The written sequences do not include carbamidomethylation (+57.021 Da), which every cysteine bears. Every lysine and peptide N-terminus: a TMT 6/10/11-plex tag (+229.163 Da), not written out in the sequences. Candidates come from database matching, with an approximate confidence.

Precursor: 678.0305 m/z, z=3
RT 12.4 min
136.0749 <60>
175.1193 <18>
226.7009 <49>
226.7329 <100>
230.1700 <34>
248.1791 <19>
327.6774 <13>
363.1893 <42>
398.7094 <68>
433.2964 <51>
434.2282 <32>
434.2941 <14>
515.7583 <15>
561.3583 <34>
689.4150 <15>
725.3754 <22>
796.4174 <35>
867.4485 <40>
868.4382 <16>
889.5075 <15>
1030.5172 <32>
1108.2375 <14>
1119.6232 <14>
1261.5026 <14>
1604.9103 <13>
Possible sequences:
1. HSEAAAAYIEAQQGK [0.99]
Molecular formula: C83[13C]8H144N22[15N]2O28; Mass error: -4.6 ppm; Backbone bonds with an ion: 9 of 14; Measured neutral mass: 2031.070 Da; Residues whose order the peaks leave open: H1-A4, E10-A11, G14-K15
Labelled peaks:
- 136.0749: Y immonium
- 230.1700: cleaved tag
- 327.6774: b4++
- 363.1893: b5++
- 398.7094: b6++
- 433.2964: y2
- 434.2282: b7++
- 434.2941: y2 isotope
- 515.7583: b8++
- 561.3583: y3
- 689.4150: y4
- 725.3754: b5
- 796.4174: b6
- 867.4485: b7
- 868.4382: b7 isotope
- 889.5075: y6
- 1030.5172: b8

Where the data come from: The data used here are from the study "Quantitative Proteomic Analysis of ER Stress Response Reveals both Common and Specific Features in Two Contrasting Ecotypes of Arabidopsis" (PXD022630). The sample originates from Arabidopsis thaliana. Sample details: material: whole seedlings. For digestion, trypsin was used. Acquisition: HCD on Q Exactive.